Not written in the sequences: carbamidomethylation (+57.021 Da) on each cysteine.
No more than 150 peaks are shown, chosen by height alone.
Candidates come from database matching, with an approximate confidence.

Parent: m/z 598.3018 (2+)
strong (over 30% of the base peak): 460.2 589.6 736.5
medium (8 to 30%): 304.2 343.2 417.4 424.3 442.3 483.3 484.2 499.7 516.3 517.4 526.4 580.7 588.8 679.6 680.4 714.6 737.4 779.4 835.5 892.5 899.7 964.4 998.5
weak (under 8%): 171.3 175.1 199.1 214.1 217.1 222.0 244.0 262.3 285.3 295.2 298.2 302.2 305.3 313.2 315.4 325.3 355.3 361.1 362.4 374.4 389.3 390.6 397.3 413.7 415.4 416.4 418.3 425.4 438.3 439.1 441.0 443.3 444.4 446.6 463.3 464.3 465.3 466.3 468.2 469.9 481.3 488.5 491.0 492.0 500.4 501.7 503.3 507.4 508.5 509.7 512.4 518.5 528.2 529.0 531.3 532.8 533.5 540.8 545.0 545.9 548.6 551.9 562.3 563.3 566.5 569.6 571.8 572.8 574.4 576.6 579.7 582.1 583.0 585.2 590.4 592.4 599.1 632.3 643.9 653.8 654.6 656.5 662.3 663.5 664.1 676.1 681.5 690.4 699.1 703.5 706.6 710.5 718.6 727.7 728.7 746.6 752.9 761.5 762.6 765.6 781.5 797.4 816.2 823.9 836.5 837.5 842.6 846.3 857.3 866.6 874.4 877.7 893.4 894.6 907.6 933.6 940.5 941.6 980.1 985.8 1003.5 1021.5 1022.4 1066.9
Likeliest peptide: SGSEVGYVLER
How sure: 99%
Modified residues: none
Elemental formula: C51H82N14O19
Calculated monoisotopic mass: 1194.5881 Da
Error: +0.8 ppm
Share of listed intensity explained: 50%
Bonds covered: 9 of 10
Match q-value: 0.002
Stretches of unproven order: S1-G2
What each peak is: 175.1 -> y1, 304.2 -> y2, 417.4 -> y3, 516.3 -> y4, 679.6 -> y5, 736.5 -> y6, 835.5 -> y7, 964.4 -> y8, 526.4 -> y9^2, 361.1 -> b4, 460.2 -> b5, 779.4 -> b8, 892.5 -> b9, 1021.5 -> b10, 214.1 -> b3-H2O, 343.2 -> b4-H2O, 442.3 -> b5-H2O, 761.5 -> b8-H2O, 874.4 -> b9-H2O, 1003.5 -> b10-H2O, 589.6 -> precursor-H2O^2, 443.3 -> b5-H2O iso1, 737.4 -> y6 iso1, 836.5 -> y7 iso1, 893.4 -> b9 iso1, 1022.4 -> b10 iso1

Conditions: Sample conditions: organism: bioreactor sludge microbial community; material: anaerobic bioreactor sludge; treatment: oleate (C18:1); medium: oleate; extract: SDS-PAGE gel fraction, trypsin digest; method: nanoLC-MS/MS, LTQ-Orbitrap. Enzyme used for proteolysis: trypsin. For these spectra the fragmentation method was CID. Fragments were measured at unit resolution, so match them within 0.5 m/z.